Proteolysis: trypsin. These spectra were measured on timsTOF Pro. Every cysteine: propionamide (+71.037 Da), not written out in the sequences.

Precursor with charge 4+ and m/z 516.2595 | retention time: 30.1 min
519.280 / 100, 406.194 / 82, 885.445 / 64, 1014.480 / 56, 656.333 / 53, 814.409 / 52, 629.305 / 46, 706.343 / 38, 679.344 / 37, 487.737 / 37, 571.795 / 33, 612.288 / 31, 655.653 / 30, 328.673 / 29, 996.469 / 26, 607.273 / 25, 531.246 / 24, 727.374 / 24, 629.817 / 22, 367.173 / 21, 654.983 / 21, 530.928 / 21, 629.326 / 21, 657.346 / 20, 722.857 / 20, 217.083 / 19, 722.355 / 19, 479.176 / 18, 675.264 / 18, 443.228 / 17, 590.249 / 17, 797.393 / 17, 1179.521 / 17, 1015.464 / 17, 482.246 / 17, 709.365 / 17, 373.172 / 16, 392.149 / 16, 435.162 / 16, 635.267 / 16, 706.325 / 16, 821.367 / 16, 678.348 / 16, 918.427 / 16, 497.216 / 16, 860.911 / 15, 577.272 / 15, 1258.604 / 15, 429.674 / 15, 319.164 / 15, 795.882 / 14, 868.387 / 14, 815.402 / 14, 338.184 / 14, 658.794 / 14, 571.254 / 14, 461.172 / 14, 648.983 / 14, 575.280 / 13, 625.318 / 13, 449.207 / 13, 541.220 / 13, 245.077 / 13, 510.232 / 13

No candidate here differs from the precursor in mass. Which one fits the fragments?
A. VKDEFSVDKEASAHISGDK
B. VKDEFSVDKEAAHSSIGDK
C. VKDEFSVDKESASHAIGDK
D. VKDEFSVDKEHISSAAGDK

A
The counts of b and y ions that match are 18 for A, 14 for B, 13 for C and 12 for D.

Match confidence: near certain
Matched peaks: {"217.083": "int DE-CO", "245.077": "int DE", "319.164": "y3", "328.673": "y6++", "338.184": "int HIS", "367.173": "int ASAH", "373.172": "int KDE", "392.149": "int DEF", "406.194": "y4", "443.228": "y9++", "449.207": "int FSVD", "479.176": "int DEFS", "519.280": "y5", "530.928": "y15+++", "571.795": "y11++", "612.288": "y17+++", "629.305": "y12++", "654.983": "y18+++", "656.333": "y6", "678.348": "a6", "706.343": "b6", "709.365": "y7-H2O", "722.355": "y14++", "722.857": "y14++ M+1", "727.374": "y7", "795.882": "y15++", "797.393": "y8-NH3", "814.409": "y8", "885.445": "y9", "996.469": "y10-H2O", "1014.480": "y10"}